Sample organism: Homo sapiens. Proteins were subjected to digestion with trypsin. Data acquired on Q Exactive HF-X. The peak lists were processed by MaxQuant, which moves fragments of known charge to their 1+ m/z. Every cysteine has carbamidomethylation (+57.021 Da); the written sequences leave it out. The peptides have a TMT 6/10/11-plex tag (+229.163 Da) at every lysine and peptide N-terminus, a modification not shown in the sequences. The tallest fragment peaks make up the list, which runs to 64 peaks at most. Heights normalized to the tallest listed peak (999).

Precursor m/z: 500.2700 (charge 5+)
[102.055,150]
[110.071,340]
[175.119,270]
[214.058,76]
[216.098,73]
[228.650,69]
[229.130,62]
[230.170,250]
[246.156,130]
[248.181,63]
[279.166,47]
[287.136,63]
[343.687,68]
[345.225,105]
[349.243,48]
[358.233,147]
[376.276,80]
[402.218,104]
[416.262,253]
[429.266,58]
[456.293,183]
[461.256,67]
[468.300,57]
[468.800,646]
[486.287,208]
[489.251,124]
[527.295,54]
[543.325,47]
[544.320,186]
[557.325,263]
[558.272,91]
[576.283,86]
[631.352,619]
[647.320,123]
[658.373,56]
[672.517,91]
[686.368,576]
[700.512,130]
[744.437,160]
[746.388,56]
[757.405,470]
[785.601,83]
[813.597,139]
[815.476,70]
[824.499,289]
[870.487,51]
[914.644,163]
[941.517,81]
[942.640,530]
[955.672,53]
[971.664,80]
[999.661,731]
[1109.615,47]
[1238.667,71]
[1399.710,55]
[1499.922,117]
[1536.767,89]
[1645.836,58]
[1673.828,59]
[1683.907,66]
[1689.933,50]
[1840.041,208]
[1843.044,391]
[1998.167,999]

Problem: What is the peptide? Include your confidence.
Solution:
#1 DGSSESSYKHHPALSPIAR	confident

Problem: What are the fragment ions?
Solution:
110.071: H immonium
824.499: y8
175.119: y1
230.170: whole tag
456.293: y4
102.055: E immonium
246.156: y2
489.251: b3
402.218: b2
558.272: b4-H2O
1536.767: b10
576.283: b4
228.650: y4 2+
461.256: a3
229.130: y2-NH3
1673.828: b11
1645.836: a11
1399.710: b9
543.325: y5

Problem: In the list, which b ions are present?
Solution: b2, b3, b4, b9, b10 and b11.

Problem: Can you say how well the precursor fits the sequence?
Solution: Theoretical m/z 500.2698; mass error +0.4 ppm.

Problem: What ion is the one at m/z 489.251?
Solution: m/z 489.251 = b3; the first 3 residues (DGS), charge 1+.

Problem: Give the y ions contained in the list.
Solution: y1, y2, y4, y5 and y8.